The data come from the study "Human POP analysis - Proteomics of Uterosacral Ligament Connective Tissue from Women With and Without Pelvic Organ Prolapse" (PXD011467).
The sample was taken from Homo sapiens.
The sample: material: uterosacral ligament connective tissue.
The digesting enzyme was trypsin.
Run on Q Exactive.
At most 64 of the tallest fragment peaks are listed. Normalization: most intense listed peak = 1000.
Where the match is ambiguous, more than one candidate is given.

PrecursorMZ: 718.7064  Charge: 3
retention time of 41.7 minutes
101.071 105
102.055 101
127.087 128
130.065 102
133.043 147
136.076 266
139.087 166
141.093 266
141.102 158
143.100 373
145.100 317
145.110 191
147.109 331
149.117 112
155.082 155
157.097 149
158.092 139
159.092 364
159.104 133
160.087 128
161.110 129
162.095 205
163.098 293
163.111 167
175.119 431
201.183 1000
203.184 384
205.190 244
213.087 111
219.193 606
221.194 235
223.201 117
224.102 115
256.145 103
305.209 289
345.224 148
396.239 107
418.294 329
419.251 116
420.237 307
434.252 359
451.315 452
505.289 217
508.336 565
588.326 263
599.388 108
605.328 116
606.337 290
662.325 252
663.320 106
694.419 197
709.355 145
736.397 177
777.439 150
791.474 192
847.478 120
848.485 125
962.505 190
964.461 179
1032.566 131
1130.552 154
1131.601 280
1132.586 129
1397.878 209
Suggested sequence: [+304.2054]-EATLQDC[+57.0215]PSGPWGK[+304.2054] (very strong)
Mods: an iTRAQ 8-plex tag on the N-terminus, carbamidomethylation on C7 and an iTRAQ 8-plex tag on K14; Theoretical neutral mass: 2153.1037 Da; Error: -2.9 ppm; Share of listed intensity explained: 29%; Bond coverage: 11 of 13; Protein match: CD5 antigen-like (CD5L, O43866); Organism: Homo sapiens; Precursor neutral mass: 2153.097 Da
Peak annotations: 101.07: imm(Q), 102.06: imm(E), 133.04: imm(C(cam)), 159.09: imm(W), 305.21: whole tag, 396.24: y4^2+, 434.25: b1, 451.32: y1, 505.29: b2, 508.34: y2, 588.33: b3-H2O, 606.34: b3, 694.42: y3, 791.47: y4, 847.48: b5, 848.49: y5, 962.51: b6, 1032.57: y7